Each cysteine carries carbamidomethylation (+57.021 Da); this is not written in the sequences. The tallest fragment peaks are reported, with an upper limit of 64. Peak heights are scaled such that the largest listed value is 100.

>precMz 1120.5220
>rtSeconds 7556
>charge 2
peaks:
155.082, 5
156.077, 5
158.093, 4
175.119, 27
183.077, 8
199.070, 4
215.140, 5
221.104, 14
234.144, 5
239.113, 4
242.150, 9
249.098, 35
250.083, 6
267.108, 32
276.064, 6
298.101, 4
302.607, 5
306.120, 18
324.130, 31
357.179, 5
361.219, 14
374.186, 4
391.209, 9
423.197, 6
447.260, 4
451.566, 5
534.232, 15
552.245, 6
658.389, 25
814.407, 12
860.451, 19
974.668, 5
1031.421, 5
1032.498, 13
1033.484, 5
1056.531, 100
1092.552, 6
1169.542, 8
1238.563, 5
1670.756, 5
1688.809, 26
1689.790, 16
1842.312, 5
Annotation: {"y1": 175.119, "y5": 658.389, "y7": 860.451, "y9": 1032.498, "y10": 1169.542, "y15": 1688.809, "b2": 267.108, "b3": 324.130, "b5": 552.245, "y1-17": 158.093, "y15-18": 1670.756, "b2-18": 249.098, "b3-18": 306.120, "b5-18": 534.232, "a2": 239.113, "int(LQ)": 242.150, "int(DLQ)": 357.179, "int(HGID)": 423.197}
Rank 1: EHGIDPTGTYHGDSDLQLER
How sure: fairly high, 90%
Mods: none; Elemental formula: C94H142N28O36; Mass error: +6.8 ppm; Cleavages seen: 8 of 19; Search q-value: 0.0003; From protein: Tubulin beta-1/beta-2 chain (TUBB1, P04690); Location: 27-46; Organism: Chlamydomonas reinhardtii; Precursor neutral mass: 2239.029 Da; Termini: one end was not made by the enzyme; Order taken from the database: E1-H2, I4-D5, P6-Y10, G12-D13, S14-D15, L16-E19

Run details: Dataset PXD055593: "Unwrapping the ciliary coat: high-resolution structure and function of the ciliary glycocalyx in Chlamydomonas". Sample: Chlamydomonas reinhardtii. The study characterises the ciliary glycocalyx of Chlamydomonas reinhardtii, whose main component is the mucin-like glycoprotein FMG1B, using cryo-EM, cryo-ET and proteomics, and compares wild type with fmg1b and fmg1a-fmg1b mutants. The runs deposited here are in-source CID LC-MS/MS analyses of isolated cilia from the wild-type strain, used to identify N-glycosites of FMG1B. Enzyme: trypsin. Mass spectrometer: Q Exactive HF. Fragmentation method: HCD.